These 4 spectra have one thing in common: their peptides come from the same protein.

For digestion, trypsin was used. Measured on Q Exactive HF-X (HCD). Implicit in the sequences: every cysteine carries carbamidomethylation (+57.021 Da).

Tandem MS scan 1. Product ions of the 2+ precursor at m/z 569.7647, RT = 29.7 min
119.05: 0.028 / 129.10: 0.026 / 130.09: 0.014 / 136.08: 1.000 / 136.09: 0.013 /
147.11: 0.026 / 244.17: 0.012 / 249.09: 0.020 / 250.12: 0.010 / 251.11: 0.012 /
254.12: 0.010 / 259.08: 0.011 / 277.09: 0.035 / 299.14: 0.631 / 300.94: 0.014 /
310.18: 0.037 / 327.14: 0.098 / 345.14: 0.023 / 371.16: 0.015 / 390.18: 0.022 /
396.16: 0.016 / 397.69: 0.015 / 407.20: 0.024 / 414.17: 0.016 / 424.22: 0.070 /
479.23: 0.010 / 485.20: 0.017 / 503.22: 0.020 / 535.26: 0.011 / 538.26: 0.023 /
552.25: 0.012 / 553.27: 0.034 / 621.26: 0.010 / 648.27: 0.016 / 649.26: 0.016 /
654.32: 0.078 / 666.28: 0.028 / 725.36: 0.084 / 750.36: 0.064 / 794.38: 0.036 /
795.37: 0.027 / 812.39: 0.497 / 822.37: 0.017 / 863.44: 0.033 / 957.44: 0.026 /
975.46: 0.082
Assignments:
* 147.11 = y1 +K
* 310.18 = y2 +Y
* 424.22 = y3 +N
* 553.27 = y4 +E
* 654.32 = y5 +T
* 725.36 = y6 +A
* 812.39 = y7 +S
* 975.46 = y8 +Y
* 327.14 = b2 +YY
* 414.17 = b3 +S
* 485.20 = b4 +A
* 129.10 = y1-H2O
* 130.09 = y1-NH3
* 407.20 = y3-NH3
* 535.26 = y4-H2O
* 794.38 = y7-H2O
* 397.69 = y7-H2O++
* 957.44 = y8-H2O
* 479.23 = y8-H2O++
* 396.16 = b3-H2O
* 299.14 = a2
* 251.11 = int. YS
* 345.14 = int. TEN
* 136.08 = imm(Y)
Putative IDs:
1) YYSATENYK (prob. 99%)

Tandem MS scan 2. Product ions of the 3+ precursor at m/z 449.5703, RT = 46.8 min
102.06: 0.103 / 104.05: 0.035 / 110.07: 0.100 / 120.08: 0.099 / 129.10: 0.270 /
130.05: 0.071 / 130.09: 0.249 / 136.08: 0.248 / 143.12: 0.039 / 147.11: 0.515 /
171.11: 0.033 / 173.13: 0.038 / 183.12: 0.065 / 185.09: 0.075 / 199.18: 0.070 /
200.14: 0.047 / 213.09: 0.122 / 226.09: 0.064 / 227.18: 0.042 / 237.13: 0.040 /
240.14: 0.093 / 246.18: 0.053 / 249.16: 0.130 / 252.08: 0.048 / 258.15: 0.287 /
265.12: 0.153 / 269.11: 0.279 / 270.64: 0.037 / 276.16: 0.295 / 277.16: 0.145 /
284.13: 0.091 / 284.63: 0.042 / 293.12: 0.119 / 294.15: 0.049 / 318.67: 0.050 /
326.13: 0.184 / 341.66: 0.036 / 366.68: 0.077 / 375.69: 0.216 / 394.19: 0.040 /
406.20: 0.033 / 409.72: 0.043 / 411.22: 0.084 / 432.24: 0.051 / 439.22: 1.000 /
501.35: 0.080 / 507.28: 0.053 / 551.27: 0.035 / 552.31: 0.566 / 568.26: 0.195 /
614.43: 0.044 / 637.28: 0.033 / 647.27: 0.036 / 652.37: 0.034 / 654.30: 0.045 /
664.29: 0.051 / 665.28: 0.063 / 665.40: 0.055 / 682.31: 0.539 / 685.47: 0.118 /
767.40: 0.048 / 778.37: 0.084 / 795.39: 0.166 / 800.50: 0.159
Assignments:
* 147.11 = y1 +K
* 276.16 = y2 +E
* 439.22 = y3 +Y
* 552.31 = y4 +L
* 665.40 = y5 +L
* 269.11 = b2 +MH
* 326.13 = b3 +G
* 568.26 = b5 +LE
* 284.63 = b5++
* 682.31 = b6 +N
* 341.66 = b6++
* 795.39 = b7 +L
* 129.10 = y1-H2O
* 130.09 = y1-NH3
* 258.15 = y2-H2O
* 664.29 = b6-H2O
* 665.28 = b6-NH3
* 778.37 = b7-NH3
* 767.40 = a7
* 143.12 = int. GL-CO
* 171.11 = int. GL
* 199.18 = int. LL-CO
* 227.18 = int. LL
* 249.16 = int. LY-CO
* 265.12 = int. YE-CO
* 277.16 = int. LY
* 293.12 = int. YE
* 406.20 = int. LYE
* 102.06 = imm(E)
* 104.05 = imm(M)
* 110.07 = imm(H)
* 136.08 = imm(Y)
Putative IDs:
1) MHGLENLLYEK (prob. 99%)

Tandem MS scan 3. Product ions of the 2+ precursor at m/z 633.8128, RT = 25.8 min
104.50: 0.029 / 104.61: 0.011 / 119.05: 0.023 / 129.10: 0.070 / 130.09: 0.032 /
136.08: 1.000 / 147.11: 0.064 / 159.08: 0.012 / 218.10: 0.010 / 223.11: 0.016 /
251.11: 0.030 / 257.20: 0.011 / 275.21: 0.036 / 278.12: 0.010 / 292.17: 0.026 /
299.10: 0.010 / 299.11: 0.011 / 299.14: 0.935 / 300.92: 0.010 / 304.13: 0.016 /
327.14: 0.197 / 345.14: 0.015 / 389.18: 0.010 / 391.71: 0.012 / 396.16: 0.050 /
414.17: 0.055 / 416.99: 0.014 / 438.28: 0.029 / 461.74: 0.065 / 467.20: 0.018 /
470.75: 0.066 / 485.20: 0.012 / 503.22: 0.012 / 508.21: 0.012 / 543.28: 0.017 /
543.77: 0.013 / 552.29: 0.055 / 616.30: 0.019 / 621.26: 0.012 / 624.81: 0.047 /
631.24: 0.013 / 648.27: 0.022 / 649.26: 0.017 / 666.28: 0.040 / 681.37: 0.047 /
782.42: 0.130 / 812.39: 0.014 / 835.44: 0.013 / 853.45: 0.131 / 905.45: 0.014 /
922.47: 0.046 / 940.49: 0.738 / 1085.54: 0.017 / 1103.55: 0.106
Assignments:
* 147.11 = y1 +K
* 275.21 = y2 +K
* 438.28 = y3 +Y
* 681.37 = y5 +EN
* 782.42 = y6 +T
* 391.71 = y6++
* 853.45 = y7 +A
* 940.49 = y8 +S
* 470.75 = y8++
* 1103.55 = y9 +Y
* 552.29 = y9++
* 327.14 = b2 +YY
* 414.17 = b3 +S
* 129.10 = y1-H2O
* 130.09 = y1-NH3
* 257.20 = y2-H2O
* 835.44 = y7-H2O
* 922.47 = y8-H2O
* 461.74 = y8-H2O++
* 1085.54 = y9-H2O
* 543.28 = y9-H2O++
* 543.77 = y9-NH3++
* 396.16 = b3-H2O
* 467.20 = b4-H2O
* 299.14 = a2
* 624.81 = precursor-H2O++
* 159.08 = int. SA
* 223.11 = int. YS-CO
* 251.11 = int. YS
* 278.12 = int. NY
* 292.17 = int. YK
* 345.14 = int. TEN
* 508.21 = int. TENY
* 136.08 = imm(Y)
Putative IDs:
1) YYSATENYKK (prob. 99%)

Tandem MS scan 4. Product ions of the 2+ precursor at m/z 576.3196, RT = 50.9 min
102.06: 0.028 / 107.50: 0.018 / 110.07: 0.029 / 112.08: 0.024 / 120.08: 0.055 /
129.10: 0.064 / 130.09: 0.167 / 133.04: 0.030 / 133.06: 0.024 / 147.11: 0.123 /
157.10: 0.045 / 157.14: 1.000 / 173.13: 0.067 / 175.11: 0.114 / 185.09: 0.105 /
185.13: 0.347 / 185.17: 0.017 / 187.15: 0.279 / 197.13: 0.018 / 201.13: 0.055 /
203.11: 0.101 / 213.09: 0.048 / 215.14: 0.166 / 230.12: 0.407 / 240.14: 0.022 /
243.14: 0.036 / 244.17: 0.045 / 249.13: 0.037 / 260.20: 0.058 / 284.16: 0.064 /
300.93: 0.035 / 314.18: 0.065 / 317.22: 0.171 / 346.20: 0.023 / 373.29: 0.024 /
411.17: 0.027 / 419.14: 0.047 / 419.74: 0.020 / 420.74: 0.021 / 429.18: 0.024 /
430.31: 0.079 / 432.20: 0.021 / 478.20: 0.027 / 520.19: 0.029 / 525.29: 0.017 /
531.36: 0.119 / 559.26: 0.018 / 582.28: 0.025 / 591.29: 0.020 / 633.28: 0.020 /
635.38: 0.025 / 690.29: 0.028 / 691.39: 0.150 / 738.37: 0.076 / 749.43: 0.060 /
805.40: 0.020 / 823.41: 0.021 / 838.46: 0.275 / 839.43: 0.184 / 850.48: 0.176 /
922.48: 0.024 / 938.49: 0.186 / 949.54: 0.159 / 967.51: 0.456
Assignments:
* 147.11 = y1 +K
* 260.20 = y2 +I
* 317.22 = y3 +G
* 430.31 = y4 +I
* 531.36 = y5 +T
* 691.39 = y6 +C
* 346.20 = y6++
* 838.46 = y7 +F
* 419.74 = y7++
* 967.51 = y8 +E
* 185.13 = b2 +AI
* 314.18 = b3 +E
* 129.10 = y1-H2O
* 130.09 = y1-NH3
* 157.14 = a2
* 187.15 = int. TI-CO
* 197.13 = int. TI-H2O
* 215.14 = int. TI
* 243.14 = int. IE
* 432.20 = int. CTIG
* 102.06 = imm(E)
* 120.08 = imm(F)
* 133.04 = imm(C(cam))
Putative IDs:
1) AIEFCTIGIK (prob. 99%)

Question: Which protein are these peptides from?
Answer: Helix-turn-helix transcriptional regulator (RAK27_03760, A0AAW9JW89, Carnobacterium maltaromaticum).

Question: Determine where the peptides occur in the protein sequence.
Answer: YYSATENYK (208-216), YYSATENYKK (208-217), AIEFCTIGIK (218-227), MHGLENLLYEK (235-245).

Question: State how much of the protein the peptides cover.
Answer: Coverage 10% (31/296 residues).